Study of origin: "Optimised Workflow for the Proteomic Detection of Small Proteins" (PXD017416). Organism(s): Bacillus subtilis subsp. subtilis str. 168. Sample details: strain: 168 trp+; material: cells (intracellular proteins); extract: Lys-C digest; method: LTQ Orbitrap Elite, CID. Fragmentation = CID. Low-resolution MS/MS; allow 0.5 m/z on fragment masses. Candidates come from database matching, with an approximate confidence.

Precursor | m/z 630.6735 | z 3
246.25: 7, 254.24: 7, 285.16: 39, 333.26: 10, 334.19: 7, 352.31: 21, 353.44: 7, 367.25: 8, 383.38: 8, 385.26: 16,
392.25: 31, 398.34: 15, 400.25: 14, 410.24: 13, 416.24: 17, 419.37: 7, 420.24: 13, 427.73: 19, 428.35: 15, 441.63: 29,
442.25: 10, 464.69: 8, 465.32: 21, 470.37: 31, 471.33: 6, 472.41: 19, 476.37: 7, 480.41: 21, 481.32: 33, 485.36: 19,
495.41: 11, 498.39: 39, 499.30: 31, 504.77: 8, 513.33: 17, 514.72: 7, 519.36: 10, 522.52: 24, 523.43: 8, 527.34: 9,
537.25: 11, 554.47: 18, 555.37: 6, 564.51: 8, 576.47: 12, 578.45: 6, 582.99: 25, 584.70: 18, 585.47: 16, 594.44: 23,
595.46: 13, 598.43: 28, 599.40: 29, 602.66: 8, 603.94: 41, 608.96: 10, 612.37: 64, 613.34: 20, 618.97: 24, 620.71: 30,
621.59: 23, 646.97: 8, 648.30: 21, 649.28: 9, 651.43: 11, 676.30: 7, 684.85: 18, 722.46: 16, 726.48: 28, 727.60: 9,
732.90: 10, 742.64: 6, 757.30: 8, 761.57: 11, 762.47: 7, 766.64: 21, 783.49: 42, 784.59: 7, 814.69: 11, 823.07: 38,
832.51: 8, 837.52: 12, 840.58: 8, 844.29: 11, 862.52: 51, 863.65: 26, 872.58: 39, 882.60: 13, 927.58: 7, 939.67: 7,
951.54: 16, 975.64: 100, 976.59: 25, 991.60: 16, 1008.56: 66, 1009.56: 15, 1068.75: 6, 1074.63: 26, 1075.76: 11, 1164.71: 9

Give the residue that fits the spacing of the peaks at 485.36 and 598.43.
Observed 113.07, residue mass 113.08, matched to leucine or isoleucine (L/I).

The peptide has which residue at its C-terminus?
Residue: lysine (K).

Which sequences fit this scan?
RGSALLQGVGNDAEYIVK 0.99

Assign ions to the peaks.
246.25 = y_2, 392.25 = b_8++, 419.37 = y_7++, 470.37 = b_10++, 476.37 = y_8++, 485.36 = b_5, 504.77 = y_9++, 522.52 = y_4, 523.43 = y_4 13C, 527.34 = b_11++, 554.47 = y_10++, 582.99 = y_11++, 598.43 = b_6, 646.97 = y_12++, 651.43 = y_5, 684.85 = b_14++, 722.46 = y_6, 726.48 = b_7, 727.60 = b_7 13C, 766.64 = b_15++, 783.49 = b_8, 784.59 = b_8 13C, 823.07 = b_16++, 837.52 = y_7, 872.58 = b_17++, 882.60 = b_9, 939.67 = b_10, 951.54 = y_8, 1008.56 = y_9, 1009.56 = y_9 13C, 1164.71 = y_11

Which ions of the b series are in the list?
b5, b6, b7, b8, b9, b10, b11, b14, b15, b16 and b17.

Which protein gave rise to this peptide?
Uncharacterized oxidoreductase CzcO (czcO, O07085), residues 323 to 340.

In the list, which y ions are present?
y2, y4, y5, y6, y7, y8, y9, y10, y11 and y12.

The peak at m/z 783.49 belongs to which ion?
m/z 783.49 is labelled b_8, which refers to the first 8 residues (RGSALLQG), charge 1+.